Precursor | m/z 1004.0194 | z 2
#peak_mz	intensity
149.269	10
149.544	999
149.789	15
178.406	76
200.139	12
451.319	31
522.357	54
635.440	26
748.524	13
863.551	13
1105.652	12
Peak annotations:
y2: 522.36
y1: 451.32
y3: 635.44
y5: 863.55
y4: 748.52
y7: 1105.65
a2: 200.14
Candidate peptides:
1) NLTEDNSQNQDLIAK[TMTpro] (probable, 90%)
PTMs: a TMTpro tag on K15 | Bond coverage: 6 of 14 | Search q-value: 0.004 | Protein: Ataxin-10 (ATXN10, Q9UBB4) | Protein positions: 424-438 | Taxon: Homo sapiens | Residues whose order the peaks leave open: N1-Q8, N9-Q10

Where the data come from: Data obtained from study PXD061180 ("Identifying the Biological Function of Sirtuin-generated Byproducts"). Sample organism: Homo sapiens. The sample: strain: HCT116; material: cell lysate; extract: soluble fraction after 48-58 °C heat gradient; multiplexed treatments: water control, O-acetyl-ADP-ribose, ADP-ribose, nicotinamide, NAD, AMP (1 mM each). enzyme=trypsin. Run on Orbitrap Fusion Lumos, fragmented with HCD.